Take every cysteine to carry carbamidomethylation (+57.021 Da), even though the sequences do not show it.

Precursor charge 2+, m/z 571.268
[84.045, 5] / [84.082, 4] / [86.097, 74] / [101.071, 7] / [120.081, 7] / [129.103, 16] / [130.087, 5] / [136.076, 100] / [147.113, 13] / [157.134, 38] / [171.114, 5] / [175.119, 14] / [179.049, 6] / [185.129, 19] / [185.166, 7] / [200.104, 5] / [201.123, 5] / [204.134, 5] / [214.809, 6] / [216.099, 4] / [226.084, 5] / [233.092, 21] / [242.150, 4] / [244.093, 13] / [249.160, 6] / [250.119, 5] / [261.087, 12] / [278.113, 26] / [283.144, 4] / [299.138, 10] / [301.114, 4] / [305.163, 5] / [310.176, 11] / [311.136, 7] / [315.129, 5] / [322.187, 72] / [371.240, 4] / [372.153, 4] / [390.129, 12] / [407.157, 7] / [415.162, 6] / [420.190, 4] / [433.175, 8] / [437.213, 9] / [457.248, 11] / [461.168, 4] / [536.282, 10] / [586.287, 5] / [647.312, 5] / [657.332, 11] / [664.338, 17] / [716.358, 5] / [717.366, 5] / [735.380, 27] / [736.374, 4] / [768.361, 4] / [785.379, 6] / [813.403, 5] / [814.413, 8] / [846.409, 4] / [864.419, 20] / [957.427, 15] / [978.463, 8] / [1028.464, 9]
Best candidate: YNEAQVDFR (confident)
PTMs: none
Chemical formula: C50H72N14O17
Monoisotopic mass: 1140.5200 Da
Share of listed intensity explained: 53%
Backbone bonds with an ion: 8 of 8
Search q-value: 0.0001
Neutral mass: 1140.521 Da
Residues whose order the peaks leave open: none
Annotated peaks: {"y1": 175.119, "y2": 322.187, "y3": 437.213, "y4": 536.282, "y5": 664.338, "y6": 735.380, "y7": 864.419, "y8": 978.463, "b2": 278.113, "b3": 407.157, "y2-NH3": 305.163, "y3-NH3": 420.190, "y5-NH3": 647.312, "y6-H2O": 717.366, "y7-H2O": 846.409, "b2-NH3": 261.087, "b3-NH3": 390.129, "b4-NH3": 461.168, "a2": 250.119, "int(AQ)": 200.104, "int(NE-CO)": 216.099, "int(NE-H2O)": 226.084, "int(NE)": 244.093, "int(NEA)": 315.129, "Imm-E-H2O": 84.045, "Imm-Q": 101.071, "Imm-F": 120.081, "Imm-Y": 136.076}
Probably mixed in: LAGDQAEFYK (2+), giving y1 147.113, b2 185.129, b3 242.150, y2 310.176, y4 586.287, y6 785.379, y8 957.427, y9 1028.464

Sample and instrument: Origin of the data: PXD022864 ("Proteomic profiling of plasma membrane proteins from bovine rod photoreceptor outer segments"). Organisms in this study: Bos taurus and Mus musculus. Sample details: material: retina serial section; section number: 3. The protein sample was treated with trypsin for digestion. Recorded with HCD fragmentation (instrument: Q Exactive HF).